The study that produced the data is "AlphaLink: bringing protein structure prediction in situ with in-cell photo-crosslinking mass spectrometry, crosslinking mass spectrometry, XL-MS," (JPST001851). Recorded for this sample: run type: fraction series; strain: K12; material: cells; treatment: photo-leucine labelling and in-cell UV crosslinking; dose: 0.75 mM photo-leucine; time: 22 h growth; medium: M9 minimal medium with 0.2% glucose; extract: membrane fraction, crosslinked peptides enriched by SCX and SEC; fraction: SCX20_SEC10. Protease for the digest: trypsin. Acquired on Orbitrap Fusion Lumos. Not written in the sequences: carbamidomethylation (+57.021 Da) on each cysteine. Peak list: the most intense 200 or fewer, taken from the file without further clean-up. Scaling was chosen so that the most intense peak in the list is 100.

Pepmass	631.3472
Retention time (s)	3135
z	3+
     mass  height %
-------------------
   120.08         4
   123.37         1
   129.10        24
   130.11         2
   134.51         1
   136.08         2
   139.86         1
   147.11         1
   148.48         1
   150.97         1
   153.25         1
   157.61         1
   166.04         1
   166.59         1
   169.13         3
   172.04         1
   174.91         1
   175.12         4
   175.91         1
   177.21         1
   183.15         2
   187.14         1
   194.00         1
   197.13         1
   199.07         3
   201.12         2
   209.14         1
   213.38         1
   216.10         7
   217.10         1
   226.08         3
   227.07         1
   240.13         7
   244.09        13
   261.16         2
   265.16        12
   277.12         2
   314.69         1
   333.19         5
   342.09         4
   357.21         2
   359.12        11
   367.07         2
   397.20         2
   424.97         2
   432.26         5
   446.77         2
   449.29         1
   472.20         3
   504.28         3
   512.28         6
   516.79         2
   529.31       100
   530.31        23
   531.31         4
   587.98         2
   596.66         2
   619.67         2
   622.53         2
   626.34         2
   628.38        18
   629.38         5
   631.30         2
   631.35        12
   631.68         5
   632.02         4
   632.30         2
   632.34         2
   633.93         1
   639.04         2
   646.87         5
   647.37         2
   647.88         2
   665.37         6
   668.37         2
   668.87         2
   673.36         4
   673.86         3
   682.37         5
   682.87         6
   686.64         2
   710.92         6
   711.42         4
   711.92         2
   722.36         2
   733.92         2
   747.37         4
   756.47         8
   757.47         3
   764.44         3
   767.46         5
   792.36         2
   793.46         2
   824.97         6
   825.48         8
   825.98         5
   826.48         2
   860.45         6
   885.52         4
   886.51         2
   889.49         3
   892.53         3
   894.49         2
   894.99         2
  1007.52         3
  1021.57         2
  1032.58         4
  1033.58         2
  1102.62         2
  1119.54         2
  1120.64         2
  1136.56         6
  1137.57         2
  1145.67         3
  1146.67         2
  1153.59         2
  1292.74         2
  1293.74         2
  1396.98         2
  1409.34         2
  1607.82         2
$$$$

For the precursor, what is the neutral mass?
It comes to 1891.020 Da, via (m/z − 1.00728) × 3.

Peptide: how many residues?
Length: 16 residues.

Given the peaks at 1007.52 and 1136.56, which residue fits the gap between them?
Taking the difference yields 129.04, in agreement with glutamate (E), residue mass 129.04.

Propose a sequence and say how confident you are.
1) NEDIKFLFEKVPVGTR [0.99]

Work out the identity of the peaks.
120.08 -> immonium F | 169.13 -> internal-VP-CO | 175.12 -> y1 | 197.13 -> internal-VP | 216.10 -> a2 | 217.10 -> a2 isotope | 226.08 -> b2-H2O | 227.07 -> b2-NH3 | 244.09 -> b2 | 261.16 -> internal-FL | 265.16 -> y5++ | 277.12 -> internal-FE | 314.69 -> y6++ | 333.19 -> y3 | 342.09 -> b3-NH3 | 357.21 -> internal-DIK | 359.12 -> b3 | 432.26 -> y4 | 472.20 -> b4 | 504.28 -> internal-DIKF | 512.28 -> y5-NH3 | 516.79 -> y9++ | 529.31 -> y5 | 530.31 -> y5 isotope | 531.31 -> y5 2nd isotope | 628.38 -> y6 | 629.38 -> y6 isotope | 631.35 -> precursor+++ | 631.68 -> precursor+++ isotope | 632.02 -> precursor+++ 2nd isotope | 646.87 -> y11++ | 647.37 -> y11++ isotope | 647.88 -> y11++ 2nd isotope | 673.36 -> b11-H2O++ | 673.86 -> b11-H2O++ isotope | 682.37 -> b11++ | 682.87 -> b11++ isotope | 710.92 -> y12++ | 711.42 -> y12++ isotope | 711.92 -> y12++ 2nd isotope | 747.37 -> b6 | 756.47 -> y7 | 757.47 -> y7 isotope | 767.46 -> y13++ | 824.97 -> y14++ | 825.48 -> y14++ isotope | 825.98 -> y14++ 2nd isotope | 826.48 -> y14++ 3rd isotope | 860.45 -> b7 | 885.52 -> y8 | 886.51 -> y8 isotope | 889.49 -> y15++ | 1007.52 -> b8 | 1032.58 -> y9 | 1033.58 -> y9 isotope | 1119.54 -> b9-NH3 | 1136.56 -> b9 | 1137.57 -> b9 isotope | 1145.67 -> y10 | 1146.67 -> y10 isotope | 1292.74 -> y11 | 1293.74 -> y11 isotope

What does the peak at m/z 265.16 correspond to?
m/z 265.16: y5++, the last 5 residues (PVGTR), charge 2+.